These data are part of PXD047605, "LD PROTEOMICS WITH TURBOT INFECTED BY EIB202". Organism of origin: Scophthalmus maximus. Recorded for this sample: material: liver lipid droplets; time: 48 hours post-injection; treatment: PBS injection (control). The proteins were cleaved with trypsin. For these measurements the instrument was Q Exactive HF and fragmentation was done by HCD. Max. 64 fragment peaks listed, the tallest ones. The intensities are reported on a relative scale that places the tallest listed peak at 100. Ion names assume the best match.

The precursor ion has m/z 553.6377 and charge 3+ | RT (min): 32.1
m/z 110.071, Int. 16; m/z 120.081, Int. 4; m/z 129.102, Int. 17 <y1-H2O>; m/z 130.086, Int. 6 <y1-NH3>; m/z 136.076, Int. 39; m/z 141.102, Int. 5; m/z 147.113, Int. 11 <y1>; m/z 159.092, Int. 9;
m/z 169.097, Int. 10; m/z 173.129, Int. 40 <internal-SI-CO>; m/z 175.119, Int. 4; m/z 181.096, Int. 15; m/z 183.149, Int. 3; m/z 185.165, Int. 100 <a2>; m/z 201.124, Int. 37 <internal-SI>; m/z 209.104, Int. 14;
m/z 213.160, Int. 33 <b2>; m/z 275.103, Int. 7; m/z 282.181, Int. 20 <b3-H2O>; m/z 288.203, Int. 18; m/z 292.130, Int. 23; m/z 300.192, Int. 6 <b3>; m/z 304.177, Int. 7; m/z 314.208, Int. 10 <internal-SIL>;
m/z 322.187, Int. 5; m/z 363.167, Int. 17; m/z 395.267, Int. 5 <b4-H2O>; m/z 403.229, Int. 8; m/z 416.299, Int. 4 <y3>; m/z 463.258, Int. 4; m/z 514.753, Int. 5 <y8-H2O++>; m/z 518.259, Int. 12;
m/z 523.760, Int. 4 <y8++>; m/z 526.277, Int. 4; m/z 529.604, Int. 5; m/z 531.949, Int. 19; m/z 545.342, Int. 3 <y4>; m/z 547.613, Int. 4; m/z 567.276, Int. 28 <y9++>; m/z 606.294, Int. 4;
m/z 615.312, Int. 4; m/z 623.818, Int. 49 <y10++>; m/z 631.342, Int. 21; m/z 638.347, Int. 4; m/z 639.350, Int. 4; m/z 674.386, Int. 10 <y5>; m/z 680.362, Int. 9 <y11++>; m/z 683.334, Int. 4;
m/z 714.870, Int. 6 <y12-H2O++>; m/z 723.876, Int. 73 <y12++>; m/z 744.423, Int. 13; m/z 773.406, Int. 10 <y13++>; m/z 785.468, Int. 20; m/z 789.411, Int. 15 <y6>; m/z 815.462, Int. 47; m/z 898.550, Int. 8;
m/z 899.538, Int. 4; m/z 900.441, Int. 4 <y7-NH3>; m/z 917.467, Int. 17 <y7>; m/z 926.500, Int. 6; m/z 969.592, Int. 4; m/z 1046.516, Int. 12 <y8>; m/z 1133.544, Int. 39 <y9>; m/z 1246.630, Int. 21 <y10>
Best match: LVSILSEQDEELRK
Estimated confidence: 99%
Formula: C71H123N19O26; Mass error: +1.6 ppm; Intensity explained: 60%; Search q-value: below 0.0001
Probable second peptide in the scan: YQAILDDLR (2+, m/z 553.80): y1 175.12, y2 288.20, b2 292.13, b3 363.17, y3 403.23, y4 518.26, y5 631.34, y6 744.42, y7 815.46